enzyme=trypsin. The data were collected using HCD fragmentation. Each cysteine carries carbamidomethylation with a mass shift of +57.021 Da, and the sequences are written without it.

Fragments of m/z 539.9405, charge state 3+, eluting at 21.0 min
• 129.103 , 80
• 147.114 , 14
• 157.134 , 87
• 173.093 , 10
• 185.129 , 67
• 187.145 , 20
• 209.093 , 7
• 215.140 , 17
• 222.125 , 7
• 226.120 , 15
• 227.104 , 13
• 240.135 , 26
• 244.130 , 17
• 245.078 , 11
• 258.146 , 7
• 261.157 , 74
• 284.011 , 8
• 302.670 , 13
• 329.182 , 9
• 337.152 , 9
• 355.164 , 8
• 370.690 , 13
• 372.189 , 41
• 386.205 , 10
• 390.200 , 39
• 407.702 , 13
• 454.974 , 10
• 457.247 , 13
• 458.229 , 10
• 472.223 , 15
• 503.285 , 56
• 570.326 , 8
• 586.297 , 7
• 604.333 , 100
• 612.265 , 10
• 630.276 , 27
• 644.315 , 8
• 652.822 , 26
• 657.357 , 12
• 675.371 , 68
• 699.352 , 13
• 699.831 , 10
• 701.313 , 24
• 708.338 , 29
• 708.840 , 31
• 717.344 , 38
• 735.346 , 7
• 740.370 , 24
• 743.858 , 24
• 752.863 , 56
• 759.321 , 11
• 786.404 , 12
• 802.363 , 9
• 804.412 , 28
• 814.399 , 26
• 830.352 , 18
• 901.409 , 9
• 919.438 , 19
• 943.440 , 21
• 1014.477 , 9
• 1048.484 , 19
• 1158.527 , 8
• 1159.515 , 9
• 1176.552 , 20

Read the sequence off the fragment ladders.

From precursor m/z 539.9405 and charge 3+, the neutral mass comes to 1616.800 Da.

y fragments, read from the C-terminus, starting with one water and one proton (19.018):
y1 147.114: +128.096 = K
y2 261.157: +114.043 = N
y3 390.200: +129.043 = E
y4 503.285: +113.085 = L/I
y5 604.333: +101.048 = T
y6 675.371: +71.038 = A
y7 804.412: +129.041 = E
y8 919.438: +115.026 = D
y9 1048.484: +129.046 = E
y10 1176.552: +128.068 = Q
Gap between the last y ion and the whole peptide (MH+): 441.25 = an unassigned stretch

b ions, from the N-terminus, starting at a proton (1.007):
b2 185.129: +184.122 = a gap (could be A + L/I, in either order)
b(n) 570.326: +385.197 = an unassigned stretch
b(n) 814.399: +244.073 = a gap (could be D + E, or M(+15.99) + P, in either order)
b(n) 943.440: +129.041 = E
b(n) 1014.477: +71.037 = A

Across the two ladders, b 185.129 to the complement of y 1176.552: 257.13 = a gap (could be A + W, or E + K, or R + T, in either order)

Result: [184.122][257.13]QEDEATLENK, incomplete where a mass is shown. L is written for L/I.

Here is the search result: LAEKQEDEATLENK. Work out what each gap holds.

The gap of 184.122 is LA, calculated 184.121.
The gap of 257.13 is EK, calculated 257.138.
Calculated mass 1616.789 Da; observed 1616.800 Da.

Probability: 99%
Peak identities: 147.11 y1, 261.16 y2, 390.20 y3, 503.29 y4, 604.33 y5, 302.67 y5²⁺, 675.37 y6, 804.41 y7, 919.44 y8, 1048.48 y9, 1176.55 y10, 652.82 y11²⁺, 717.34 y12²⁺, 752.86 y13²⁺, 185.13 b2, 570.33 b5, 814.40 b7, 407.70 b7²⁺, 943.44 b8, 472.22 b8²⁺, 1014.48 b9, 129.10 y1-H2O, 244.13 y2-NH3, 372.19 y3-H2O, 657.36 y6-H2O, 329.18 y6-H2O²⁺, 786.40 y7-H2O, 1158.53 y10-H2O, 1159.52 y10-NH3, 644.32 y11-NH3²⁺, 708.34 y12-H2O²⁺, 743.86 y13-H2O²⁺, 157.13 a2, 173.09 AT internal, 187.15 TL-CO internal, 215.14 TL internal, 240.14 EK-H2O internal, 245.08 ED internal, 258.15 EK internal, 386.21 EKQ internal, 458.23 TLEN internal, 708.84 y12-H2O²⁺+i